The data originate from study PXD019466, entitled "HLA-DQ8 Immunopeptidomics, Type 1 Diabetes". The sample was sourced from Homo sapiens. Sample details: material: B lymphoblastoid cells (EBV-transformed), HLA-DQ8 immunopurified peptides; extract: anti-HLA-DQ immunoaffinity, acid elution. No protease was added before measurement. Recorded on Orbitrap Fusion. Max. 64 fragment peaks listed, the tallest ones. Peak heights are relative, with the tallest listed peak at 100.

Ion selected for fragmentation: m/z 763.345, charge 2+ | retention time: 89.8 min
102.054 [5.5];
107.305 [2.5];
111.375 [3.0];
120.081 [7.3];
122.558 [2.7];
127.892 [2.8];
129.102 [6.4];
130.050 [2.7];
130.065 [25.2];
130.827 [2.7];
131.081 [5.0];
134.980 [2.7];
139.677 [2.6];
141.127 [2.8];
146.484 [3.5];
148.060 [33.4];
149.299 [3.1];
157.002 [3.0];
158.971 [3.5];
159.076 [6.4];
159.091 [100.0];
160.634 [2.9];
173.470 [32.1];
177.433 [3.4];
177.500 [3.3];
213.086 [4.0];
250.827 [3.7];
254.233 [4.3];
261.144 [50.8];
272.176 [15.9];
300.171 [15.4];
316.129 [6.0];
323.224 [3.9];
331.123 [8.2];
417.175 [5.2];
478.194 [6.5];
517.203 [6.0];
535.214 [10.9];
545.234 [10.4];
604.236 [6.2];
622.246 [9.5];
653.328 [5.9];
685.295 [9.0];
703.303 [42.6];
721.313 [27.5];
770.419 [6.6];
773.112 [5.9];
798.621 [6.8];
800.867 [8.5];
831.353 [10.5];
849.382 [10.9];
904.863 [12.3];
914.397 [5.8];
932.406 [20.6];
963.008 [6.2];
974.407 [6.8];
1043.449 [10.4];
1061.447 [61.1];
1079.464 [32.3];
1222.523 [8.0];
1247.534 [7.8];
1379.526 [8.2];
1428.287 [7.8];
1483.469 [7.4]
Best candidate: SAGDFGSVGATEWLE 0.99
Matched intensity: 66%; Backbone bonds with an ion: 9 of 14; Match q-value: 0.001; From protein: Transferrin receptor protein 1 (TFRC, P02786); Position in protein: 454-468; Measured neutral mass: 1524.675 Da
Matched peaks:
ion	m/z
y1	148.060
y2	261.144
b2	159.076
b4	331.123
b5	478.194
b6	535.214
b7	622.246
b8	721.313
b12	1079.464
y1-H2O	130.050
b6-H2O	517.203
b7-H2O	604.236
b8-H2O	703.303
b10-H2O	831.353
b11-H2O	932.406
b12-H2O	1061.447
b13-H2O	1247.534
a2	131.081
internal WL-CO	272.176
internal WL	300.171
internal EW	316.129
internal TEW	417.175
imm E	102.054
imm F	120.081
imm W	159.091